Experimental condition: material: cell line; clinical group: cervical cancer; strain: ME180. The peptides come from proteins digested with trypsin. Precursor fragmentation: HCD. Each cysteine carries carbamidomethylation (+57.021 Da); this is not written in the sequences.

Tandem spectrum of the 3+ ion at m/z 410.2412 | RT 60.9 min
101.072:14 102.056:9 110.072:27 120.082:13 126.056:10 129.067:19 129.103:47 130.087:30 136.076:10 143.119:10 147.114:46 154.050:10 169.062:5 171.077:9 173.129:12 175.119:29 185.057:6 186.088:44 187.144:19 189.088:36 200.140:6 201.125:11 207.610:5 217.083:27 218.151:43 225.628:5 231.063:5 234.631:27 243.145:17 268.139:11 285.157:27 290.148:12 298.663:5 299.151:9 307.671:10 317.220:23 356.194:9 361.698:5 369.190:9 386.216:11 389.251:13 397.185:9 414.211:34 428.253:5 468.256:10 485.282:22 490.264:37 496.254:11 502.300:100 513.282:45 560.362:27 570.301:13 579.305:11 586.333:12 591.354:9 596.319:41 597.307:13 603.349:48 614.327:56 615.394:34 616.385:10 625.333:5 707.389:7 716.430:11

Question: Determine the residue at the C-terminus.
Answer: K, that is, lysine.

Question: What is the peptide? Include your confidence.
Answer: QREVTLGQVAK (0.99)

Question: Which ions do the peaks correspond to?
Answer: a1 (101.072) | E immonium (102.056) | y1-H2O (129.103) | y1-NH3 (130.087) | y1 (147.114) | int. GQ (186.088) | y2-H2O (200.140) | y2-NH3 (201.125) | b3++ (207.610) | y2 (218.151) | b2-NH3 (268.139) | int. GQV (285.157) | b5-H2O++ (298.663) | b5-NH3++ (299.151) | b5++ (307.671) | y3 (317.220) | int. GQVA (356.194) | a3 (386.216) | b3-NH3 (397.185) | b3 (414.211) | y4-NH3 (428.253) | y5-NH3 (485.282) | b4-NH3 (496.254) | y5 (502.300) | b4 (513.282) | a5 (586.333) | b5-H2O (596.319) | b5-NH3 (597.307) | b5 (614.327) | y6 (615.394) | y7 (716.430)

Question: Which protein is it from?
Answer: Epiplakin (EPPK1, P58107), residues 856 to 866.

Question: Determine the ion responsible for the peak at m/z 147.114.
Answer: The ion observed at m/z 147.114 is y1. It represents the last residue (K), charge 1+.

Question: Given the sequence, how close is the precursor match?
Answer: The calculated m/z equals 410.2385; accordingly, the error equals +6.7 ppm.

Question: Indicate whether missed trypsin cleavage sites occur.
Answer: The count is 1, after R2.